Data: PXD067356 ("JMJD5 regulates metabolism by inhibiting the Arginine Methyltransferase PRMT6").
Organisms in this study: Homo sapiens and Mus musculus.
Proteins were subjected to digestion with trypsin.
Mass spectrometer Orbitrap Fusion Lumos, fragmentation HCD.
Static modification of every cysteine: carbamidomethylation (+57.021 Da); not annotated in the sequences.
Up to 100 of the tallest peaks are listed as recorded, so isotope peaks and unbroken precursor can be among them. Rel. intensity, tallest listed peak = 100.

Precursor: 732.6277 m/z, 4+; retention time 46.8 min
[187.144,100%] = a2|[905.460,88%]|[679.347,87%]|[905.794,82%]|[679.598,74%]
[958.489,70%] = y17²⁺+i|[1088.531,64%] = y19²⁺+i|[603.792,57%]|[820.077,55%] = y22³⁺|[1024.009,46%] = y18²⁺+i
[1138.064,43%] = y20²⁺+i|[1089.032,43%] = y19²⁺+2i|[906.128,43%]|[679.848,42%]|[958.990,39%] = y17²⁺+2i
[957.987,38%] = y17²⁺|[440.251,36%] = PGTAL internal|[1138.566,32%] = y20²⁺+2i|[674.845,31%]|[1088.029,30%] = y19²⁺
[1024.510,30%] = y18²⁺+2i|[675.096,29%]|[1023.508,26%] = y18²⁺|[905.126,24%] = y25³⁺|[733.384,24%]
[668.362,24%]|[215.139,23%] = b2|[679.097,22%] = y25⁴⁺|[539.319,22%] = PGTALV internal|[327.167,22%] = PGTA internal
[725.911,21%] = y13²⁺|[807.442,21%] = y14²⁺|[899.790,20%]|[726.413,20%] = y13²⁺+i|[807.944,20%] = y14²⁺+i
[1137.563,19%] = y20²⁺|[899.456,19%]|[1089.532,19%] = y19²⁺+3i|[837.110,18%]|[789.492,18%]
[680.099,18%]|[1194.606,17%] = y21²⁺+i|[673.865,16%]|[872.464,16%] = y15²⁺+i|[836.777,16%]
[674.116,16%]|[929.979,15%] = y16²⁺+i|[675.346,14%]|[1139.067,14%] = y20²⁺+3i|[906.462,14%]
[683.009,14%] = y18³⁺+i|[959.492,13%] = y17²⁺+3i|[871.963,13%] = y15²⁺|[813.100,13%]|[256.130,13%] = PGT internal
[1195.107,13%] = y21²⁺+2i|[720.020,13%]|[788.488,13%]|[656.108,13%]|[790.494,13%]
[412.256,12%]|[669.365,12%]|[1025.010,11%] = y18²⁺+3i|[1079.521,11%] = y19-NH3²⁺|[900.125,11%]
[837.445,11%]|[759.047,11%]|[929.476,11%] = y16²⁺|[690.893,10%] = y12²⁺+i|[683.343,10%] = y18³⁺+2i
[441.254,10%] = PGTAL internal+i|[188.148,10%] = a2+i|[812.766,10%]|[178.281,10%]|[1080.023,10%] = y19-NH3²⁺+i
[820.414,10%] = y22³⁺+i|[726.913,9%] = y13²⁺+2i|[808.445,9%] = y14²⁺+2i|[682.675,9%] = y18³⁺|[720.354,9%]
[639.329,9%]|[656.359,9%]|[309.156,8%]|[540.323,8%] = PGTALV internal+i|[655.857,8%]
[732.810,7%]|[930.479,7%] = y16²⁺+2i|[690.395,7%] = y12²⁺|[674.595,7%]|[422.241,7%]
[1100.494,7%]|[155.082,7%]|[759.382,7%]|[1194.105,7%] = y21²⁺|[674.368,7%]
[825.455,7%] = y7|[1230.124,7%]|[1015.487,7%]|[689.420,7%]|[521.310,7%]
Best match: TIPGTALVEMGDEYAVERAVTHLNNVK
Probability correct: 0.99
Molecular formula: C127H207N35O42S | Intensity explained: 54% | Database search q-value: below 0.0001 | Precursor neutral mass: 2926.482 Da